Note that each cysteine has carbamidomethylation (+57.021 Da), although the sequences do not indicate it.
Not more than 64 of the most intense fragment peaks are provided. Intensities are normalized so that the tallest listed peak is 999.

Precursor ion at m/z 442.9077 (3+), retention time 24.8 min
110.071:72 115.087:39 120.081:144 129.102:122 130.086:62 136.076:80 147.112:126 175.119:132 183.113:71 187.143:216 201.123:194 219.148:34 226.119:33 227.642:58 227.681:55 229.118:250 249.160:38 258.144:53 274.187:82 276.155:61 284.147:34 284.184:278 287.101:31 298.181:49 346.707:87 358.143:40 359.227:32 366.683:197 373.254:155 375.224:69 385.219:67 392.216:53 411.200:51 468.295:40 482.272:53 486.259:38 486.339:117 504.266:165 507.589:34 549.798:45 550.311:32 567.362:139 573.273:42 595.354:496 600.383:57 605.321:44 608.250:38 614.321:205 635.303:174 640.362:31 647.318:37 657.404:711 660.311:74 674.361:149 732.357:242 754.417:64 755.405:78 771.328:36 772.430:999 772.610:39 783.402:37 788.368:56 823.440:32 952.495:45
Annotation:
147.112 y1
276.155 y2
375.224 y3
504.266 y4
635.303 y5
732.357 y6
366.683 y6^2
549.798 y9^2
614.321 y10^2
229.118 b2
385.219 b3
482.272 b4
595.354 b5
298.181 b5^2
346.707 b6^2
823.440 b7
952.495 b8
129.102 y1-H2O
130.086 y1-NH3
258.144 y2-H2O
486.259 y4-H2O
605.321 y10-H2O^2
201.123 a2
567.362 a5
358.143 PME internal
Candidate: VERPLPMEVEK [confident, 99%]
Molecular formula: C58H99N15O18S
Bonds covered: 10 of 10
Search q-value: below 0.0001
Source protein: Hepatoma-derived growth factor (HDGF, P51858)
Measured neutral mass: 1325.701 Da

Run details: Sample from Homo sapiens. Recorded for this sample: material: colon biopsy tissue; clinical group: severe ulcerative colitis; treatment: none (no infliximab history). Protein cleavage by trypsin. Run on Orbitrap Exploris 480, fragmented with HCD.